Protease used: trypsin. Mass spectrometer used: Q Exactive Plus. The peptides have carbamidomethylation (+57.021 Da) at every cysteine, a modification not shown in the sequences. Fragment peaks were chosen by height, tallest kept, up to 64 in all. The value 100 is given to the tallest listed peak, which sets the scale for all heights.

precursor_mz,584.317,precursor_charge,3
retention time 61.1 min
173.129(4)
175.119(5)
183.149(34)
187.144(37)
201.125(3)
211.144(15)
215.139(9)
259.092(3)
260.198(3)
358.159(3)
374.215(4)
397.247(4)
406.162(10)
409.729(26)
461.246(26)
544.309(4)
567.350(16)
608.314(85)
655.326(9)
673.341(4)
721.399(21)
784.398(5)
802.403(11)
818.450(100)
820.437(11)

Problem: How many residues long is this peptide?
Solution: Its length is 15 residues.

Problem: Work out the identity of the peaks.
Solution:
  175.12 y1
  374.22 y3
  461.25 y4
  608.31 y5
  721.40 y6
  818.45 y7
  409.73 y7^2
  215.14 b2
  673.34 b6
  397.25 b4-18
  655.33 b6-18
  802.40 b7-18
  187.14 a2
  173.13 internal TV-28
  183.15 internal LP-28
  201.13 internal TV
  211.14 internal LP
  259.09 internal EE
  358.16 internal VEE
  406.16 internal EEF

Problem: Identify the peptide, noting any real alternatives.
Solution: TLTVEEFLPIFSQAR
Certainty: secure, 99%

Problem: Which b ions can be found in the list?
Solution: b2 and b6.

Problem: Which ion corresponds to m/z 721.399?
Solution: At m/z 721.399: y6, corresponding to the last 6 residues (IFSQAR), charge 1+.

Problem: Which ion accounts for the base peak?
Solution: Ion y7 is the peak at m/z 818.450: the last 7 residues (PIFSQAR), charge 1+.